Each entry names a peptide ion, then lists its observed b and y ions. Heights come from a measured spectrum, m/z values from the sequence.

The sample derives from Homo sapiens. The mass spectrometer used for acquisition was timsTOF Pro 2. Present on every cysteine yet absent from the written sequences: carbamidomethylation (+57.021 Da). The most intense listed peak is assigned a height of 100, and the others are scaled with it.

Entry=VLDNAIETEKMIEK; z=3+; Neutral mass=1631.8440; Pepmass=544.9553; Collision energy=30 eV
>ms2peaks
x=389.239 y=55 "y3"
x=442.230 y=46 "b4"
x=504.258 y=89 "y8++"
x=596.318 y=65 "y10++"
x=648.375 y=67 "y5"
x=653.340 y=39 "y11++"
x=679.355 y=30 "b12++"
x=710.853 y=100 "y12++"
x=767.395 y=35 "y13++"
x=777.417 y=42 "y6"
x=878.465 y=20 "y7"
x=1007.508 y=24 "y8"
x=1120.592 y=35 "y9"
x=1191.629 y=16 "y10"

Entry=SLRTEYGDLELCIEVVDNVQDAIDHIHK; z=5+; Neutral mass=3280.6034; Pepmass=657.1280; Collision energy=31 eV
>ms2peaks
x=357.224 y=24 "b3"
x=397.256 y=21 "y3"
x=461.717 y=44 "b8++"
x=474.749 y=72 "y8++"
x=518.259 y=100 "b9++"
x=534.315 y=28 "y4"
x=582.780 y=53 "b10++"
x=587.315 y=84 "b5"
x=588.312 y=41 "y10++"
x=639.322 y=31 "b11++"
x=645.333 y=64 "y11++"
x=649.342 y=35 "y5"
x=702.847 y=69 "y12++"
x=719.338 y=25 "b12++"
x=750.378 y=71 "b6"
x=752.381 y=52 "y13++"
x=762.426 y=26 "y6"
x=801.915 y=73 "y14++"
x=807.400 y=38 "b7"
x=833.463 y=38 "y7"
x=840.401 y=42 "b14++"
x=866.437 y=47 "y15++"
x=922.427 y=50 "b8"
x=922.979 y=45 "y16++"
x=948.490 y=20 "y8"
x=1035.510 y=4 "b9"
x=1059.536 y=33 "y18++"
x=1076.548 y=34 "y9"
x=1124.057 y=27 "y19++"
x=1164.553 y=23 "b10"
x=1167.568 y=9 "b20++"
x=1277.637 y=23 "b11"
x=1437.668 y=34 "b12"

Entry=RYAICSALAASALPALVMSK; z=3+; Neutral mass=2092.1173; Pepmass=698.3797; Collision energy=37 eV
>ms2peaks
x=234.145 y=11 "y2"
x=332.665 y=10 "b5++"
x=365.185 y=34 "y3"
x=373.217 y=17 "y7++"
x=376.181 y=8 "b6++"
x=391.209 y=11 "b3"
x=411.700 y=9 "b7++"
x=429.760 y=13 "y8++"
x=464.254 y=9 "y4"
x=468.242 y=21 "b8++"
x=503.761 y=27 "b9++"
x=504.293 y=15 "b4"
x=539.279 y=12 "b10++"
x=577.338 y=1 "y5"
x=582.795 y=17 "b11++"
x=618.314 y=8 "b12++"
x=648.375 y=7 "y6"
x=664.324 y=15 "b5"
x=745.428 y=100 "y7"
x=751.356 y=20 "b6"
x=795.423 y=5 "y16++"
x=815.443 y=7 "b16++"
x=822.393 y=76 "b7"
x=858.512 y=18 "y8"
x=929.549 y=15 "y9"
x=935.477 y=28 "b8"
x=1006.514 y=16 "b9"
x=1016.581 y=14 "y10"
x=1077.551 y=7 "b10"
x=1087.618 y=15 "y11"
x=1158.655 y=11 "y12"
x=1164.583 y=6 "b11"
x=1235.620 y=10 "b12"
x=1271.739 y=4 "y13"
x=1342.776 y=4 "y14"
x=1348.704 y=9 "b13"

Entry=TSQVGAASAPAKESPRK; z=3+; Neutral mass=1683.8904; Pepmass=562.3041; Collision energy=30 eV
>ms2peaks
x=317.146 y=58 "b3"
x=456.767 y=59 "y8++"
x=473.235 y=43 "b5"
x=492.285 y=14 "y9++"
x=535.801 y=100 "y10++"
x=544.273 y=40 "b6"
x=571.320 y=66 "y11++"
x=616.341 y=39 "y5"
x=635.349 y=42 "y13++"
x=684.883 y=79 "y14++"
x=748.913 y=57 "y15++"
x=912.526 y=32 "y8"
x=1070.595 y=11 "y10"
x=1141.632 y=18 "y11"

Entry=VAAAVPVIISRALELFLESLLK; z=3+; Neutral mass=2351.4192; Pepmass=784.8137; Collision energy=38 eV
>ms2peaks
x=242.150 y=100 "b3"
x=313.187 y=72 "b4"
x=412.255 y=86 "b5"
x=638.382 y=48 "y11++"
x=816.490 y=89 "y14++"
x=849.508 y=80 "y7"
x=873.032 y=58 "y15++"
x=962.592 y=25 "y8"
x=971.093 y=92 "y17++"
x=1056.146 y=72 "y19++"
x=1091.635 y=30 "y9"
x=1091.664 y=58 "y20++"

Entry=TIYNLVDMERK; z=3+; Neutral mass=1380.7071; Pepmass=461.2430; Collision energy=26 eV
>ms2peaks
x=432.257 y=46 "y3"
x=445.742 y=78 "y7++"
x=502.763 y=64 "y8++"
x=563.297 y=46 "y4"
x=584.295 y=59 "y9++"
x=678.324 y=100 "y5"
x=777.392 y=55 "y6"
x=890.476 y=23 "y7"
x=1004.519 y=31 "y8"
x=1280.667 y=14 "y10"

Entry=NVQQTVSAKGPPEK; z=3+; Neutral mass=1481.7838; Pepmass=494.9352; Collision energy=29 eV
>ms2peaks
x=342.177 y=18 "b3"
x=470.261 y=66 "y4"
x=507.285 y=98 "y10++"
x=527.282 y=100 "y5"
x=571.283 y=74 "b5"
x=571.314 y=66 "y11++"
x=635.344 y=81 "y12++"
x=655.377 y=45 "y6"
x=726.414 y=91 "y7"
x=813.446 y=56 "y8"
x=912.515 y=16 "y9"
x=1013.537 y=57 "b10"
x=1013.563 y=58 "y10"

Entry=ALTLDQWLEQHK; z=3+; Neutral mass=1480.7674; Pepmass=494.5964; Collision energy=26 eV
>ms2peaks
x=286.176 y=66 "b3"
x=327.682 y=92 "y5++"
x=412.230 y=52 "y3"
x=484.751 y=19 "y7++"
x=542.265 y=78 "y8++"
x=598.807 y=76 "y9++"
x=649.330 y=69 "y10++"
x=840.436 y=100 "y6"
x=968.495 y=25 "y7"
x=1083.522 y=63 "y8"

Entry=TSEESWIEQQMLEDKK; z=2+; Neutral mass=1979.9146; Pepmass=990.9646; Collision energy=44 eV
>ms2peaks
x=390.235 y=54 "y3"
x=519.277 y=100 "y4"
x=534.204 y=80 "b5"
x=632.361 y=67 "y5"
x=720.284 y=73 "b6"
x=763.402 y=70 "y6"
x=833.368 y=60 "b7"
x=891.460 y=56 "y7"
x=1019.519 y=35 "y8"
x=1148.562 y=50 "y9"
x=1218.527 y=31 "b10"
x=1261.646 y=67 "y10"
x=1447.725 y=35 "y11"

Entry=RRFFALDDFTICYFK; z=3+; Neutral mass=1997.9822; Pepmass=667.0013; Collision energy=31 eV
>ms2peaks
x=294.181 y=54 "y2"
x=339.695 y=90 "b5++"
x=453.751 y=65 "b7++"
x=511.264 y=100 "b8++"
x=617.275 y=57 "y4"
x=635.322 y=35 "b10++"
x=691.864 y=60 "b11++"
x=771.880 y=53 "b12++"
x=831.407 y=37 "y6"
x=853.411 y=74 "b13++"
x=906.494 y=8 "b7"
x=926.946 y=41 "b14++"
x=978.475 y=46 "y7"
x=1093.502 y=88 "y8"

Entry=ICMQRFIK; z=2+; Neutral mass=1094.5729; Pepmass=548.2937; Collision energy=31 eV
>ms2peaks
x=260.197 y=22 "y2"
x=274.122 y=17 "b2"
x=405.162 y=20 "b3"
x=407.265 y=21 "y3"
x=533.221 y=29 "b4"
x=563.366 y=17 "y4"
x=689.322 y=18 "b5"
x=691.425 y=38 "y5"
x=822.465 y=100 "y6"
x=836.391 y=49 "b6"
x=949.475 y=64 "b7"
x=982.496 y=58 "y7"

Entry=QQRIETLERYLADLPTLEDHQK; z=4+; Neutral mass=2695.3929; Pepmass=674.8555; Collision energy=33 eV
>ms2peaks
x=385.196 y=41 "y6++"
x=412.230 y=17 "y3"
x=484.246 y=29 "y8++"
x=527.257 y=28 "y4"
x=540.788 y=34 "y9++"
x=633.820 y=28 "y11++"
x=655.352 y=40 "b5"
x=656.300 y=28 "y5"
x=751.410 y=27 "b12++"
x=756.400 y=22 "b6"
x=769.384 y=43 "y6"
x=808.923 y=100 "b13++"
x=849.944 y=11 "y14++"
x=865.465 y=74 "b14++"
x=869.484 y=19 "b7"
x=870.432 y=44 "y7"
x=913.992 y=42 "b15++"
x=964.515 y=13 "b16++"
x=967.484 y=21 "y8"
x=1143.092 y=15 "b19++"
x=1195.595 y=17 "y10"
x=1266.632 y=12 "y11"